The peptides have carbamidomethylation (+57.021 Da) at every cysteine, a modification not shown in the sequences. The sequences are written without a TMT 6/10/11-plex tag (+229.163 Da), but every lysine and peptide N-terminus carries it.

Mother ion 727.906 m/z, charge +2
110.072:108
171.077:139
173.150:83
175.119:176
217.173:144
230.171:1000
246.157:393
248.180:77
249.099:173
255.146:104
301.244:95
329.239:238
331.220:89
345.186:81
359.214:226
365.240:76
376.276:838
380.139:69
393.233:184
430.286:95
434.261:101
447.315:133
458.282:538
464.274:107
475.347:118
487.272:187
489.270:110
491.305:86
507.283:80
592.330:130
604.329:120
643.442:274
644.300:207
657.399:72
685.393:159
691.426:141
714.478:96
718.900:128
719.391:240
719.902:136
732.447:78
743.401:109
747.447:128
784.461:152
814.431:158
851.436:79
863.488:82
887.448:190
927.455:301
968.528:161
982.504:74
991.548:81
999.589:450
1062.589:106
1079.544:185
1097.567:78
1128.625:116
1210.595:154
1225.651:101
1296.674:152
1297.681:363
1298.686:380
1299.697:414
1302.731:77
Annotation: tag ion at 230.171; a_1 at 365.240; y_1 at 376.276; b_1 at 393.233; b_2 at 464.274; y_6-H2O++ at 487.272; y_2 at 491.305; b_3 at 592.330; precursor-H2O++ at 718.900; precursor-NH3++ at 719.391; y_4 at 732.447; b_5 at 851.436; y_5 at 863.488; y_6 at 991.548; y_7 at 1062.589; b_7 at 1079.544
Top hit: YAQMQLDK
Assignment confidence: firm
Modifications: only the fixed ones
Share of listed intensity explained: 31%
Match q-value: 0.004
Protein: Beclin-1 (Becn1, Q91XJ1)
Species: Rattus norvegicus
Order taken from the database: none

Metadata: Material from Rattus norvegicus was analysed. The sample: material: adenohypophysis; multiplexed conditions: negative control and GnRH (gonadorelin) treated. Protein cleavage by trypsin. Fragment spectra were generated by HCD and measured on Q Exactive HF.